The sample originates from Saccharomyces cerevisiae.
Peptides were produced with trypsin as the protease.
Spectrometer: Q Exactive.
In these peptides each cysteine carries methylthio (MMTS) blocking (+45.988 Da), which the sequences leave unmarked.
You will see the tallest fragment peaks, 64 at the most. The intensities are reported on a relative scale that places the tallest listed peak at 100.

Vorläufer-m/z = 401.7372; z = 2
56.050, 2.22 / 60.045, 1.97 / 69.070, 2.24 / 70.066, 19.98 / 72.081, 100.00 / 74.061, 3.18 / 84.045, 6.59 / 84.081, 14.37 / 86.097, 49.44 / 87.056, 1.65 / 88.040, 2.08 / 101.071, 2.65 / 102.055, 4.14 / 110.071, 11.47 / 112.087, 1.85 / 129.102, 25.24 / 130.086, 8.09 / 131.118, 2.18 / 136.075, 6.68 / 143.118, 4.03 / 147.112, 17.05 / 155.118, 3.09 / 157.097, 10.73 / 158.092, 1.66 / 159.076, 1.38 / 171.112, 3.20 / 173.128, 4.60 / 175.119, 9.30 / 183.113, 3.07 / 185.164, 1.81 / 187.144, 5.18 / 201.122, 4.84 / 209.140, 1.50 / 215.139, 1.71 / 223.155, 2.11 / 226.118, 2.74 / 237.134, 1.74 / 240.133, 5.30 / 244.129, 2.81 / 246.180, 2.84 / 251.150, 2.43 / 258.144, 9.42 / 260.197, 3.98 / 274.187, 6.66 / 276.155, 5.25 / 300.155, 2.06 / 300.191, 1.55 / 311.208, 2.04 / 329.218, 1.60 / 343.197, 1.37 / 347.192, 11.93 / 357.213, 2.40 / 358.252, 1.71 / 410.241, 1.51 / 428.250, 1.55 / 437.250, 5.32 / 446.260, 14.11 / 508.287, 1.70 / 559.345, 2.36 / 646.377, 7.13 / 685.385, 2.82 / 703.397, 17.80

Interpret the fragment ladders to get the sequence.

With m/z 401.7372 and charge 2+, the precursor has a neutral mass of 801.460 Da.

The y ladder begins at 19.018 (water plus a proton) and is read from the C-terminus:
y1 147.112: +128.094 = K
y2 276.155: +129.043 = E
y3 347.192: +71.037 = A
y4 446.260: +99.068 = V
y5 559.345: +113.085 = L/I
y6 646.377: +87.032 = S
y7 703.397: +57.020 = G
Beyond the last y ion, up to the whole peptide (MH+): 99.07 = V

b series | from N-terminus | start H+ (1.007):
b? 157.097: +156.090 = a gap that may be R, or G + V (this step gives no order)
b? 244.129: +87.032 = S
b? 357.213: +113.084 = L/I

matched_peptide = VGSIVAEK; calculated_mass = 801.460 Da. The masses do not tell L from I, so that choice is not read from the ladders.

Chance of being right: 99%
Peaks accounted for: 60.045 (imm(S)); 72.081 (imm(V)); 84.045 (imm(E-H2O)); 84.081 (imm(K-NH3)); 86.097 (imm(L/I)); 102.055 (imm(E)); 129.102 (a2); 130.086 (y1-NH3); 143.118 (VA-CO internal); 147.112 (y1); 157.097 (b2); 171.112 (VA internal); 173.128 (SI-CO internal); 183.113 (SI-H2O internal); 201.122 (SI internal); 226.118 (b3-H2O); 244.129 (b3); 258.144 (y2-H2O); 276.155 (y2); 300.155 (VAE internal); 300.191 (SIV internal); 329.218 (a4); 343.197 (y7-H2O²⁺); 347.192 (y3); 357.213 (b4); 428.250 (y4-H2O); 446.260 (y4); 559.345 (y5); 646.377 (y6); 685.385 (y7-H2O); 703.397 (y7)